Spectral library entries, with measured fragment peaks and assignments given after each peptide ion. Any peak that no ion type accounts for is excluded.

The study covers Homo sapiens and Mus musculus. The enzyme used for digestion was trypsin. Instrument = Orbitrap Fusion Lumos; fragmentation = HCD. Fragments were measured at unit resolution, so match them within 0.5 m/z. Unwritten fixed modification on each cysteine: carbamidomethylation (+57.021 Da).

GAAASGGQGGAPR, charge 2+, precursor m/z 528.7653
129.3	60	b2
175.3	9	y1
200.2	61	b3
243.3	18	a4
271.3	30	b4
330.4	11	a5
340.4	8	b5-H2O
358.3	17	b5
400.3	11	y4
429.6	39	y10^2
457.3	31	y5
458.4	11	y5 isotope
465.0	23	y11^2
519.9	90	precursor-H2O^2
585.3	12	y6
642.4	32	y7
699.6	100	y8
786.4	54	y9
787.5	16	y9 isotope
Conf.: 99%

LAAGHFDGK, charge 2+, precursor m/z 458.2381
110.2	14	immonium H
129.3	100	y1-H2O
147.3	13	y1
157.2	19	a2
187.3	6	y2-NH3
204.3	13	y2
319.4	6	y3
366.5	24	y7^2
402.0	21	y8^2
449.6	61	precursor-H2O^2
466.4	8	y4
603.4	7	y5
712.4	9	b7
731.5	36	y7
Conf.: 99%

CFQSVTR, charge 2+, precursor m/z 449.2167
120.1	22	immonium F
133.2	26	a1
157.2	14	y1-H2O
175.2	29	y1
276.3	25	y2
280.4	100	a2
308.2	23	b2
375.3	17	y3
436.2	14	b3
440.4	42	precursor-H2O^2
444.4	13	y4-H2O
462.4	66	y4
463.5	20	y4 isotope
590.4	98	y5
591.4	30	y5 isotope
737.5	23	y6
Conf.: 99%

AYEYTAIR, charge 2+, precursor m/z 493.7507
136.2	52	immonium Y
157.2	7	y1-H2O
175.3	14	y1
207.3	97	a2
235.3	46	b2
271.2	14	y2-NH3
346.3	8	b3-H2O
359.2	18	y3
364.4	18	b3
458.5	12	y7^2
460.4	32	y4
485.1	33	precursor-H2O^2
623.4	84	y5
624.5	14	y5 isotope
752.5	100	y6
753.6	31	y6 isotope
Conf.: 99%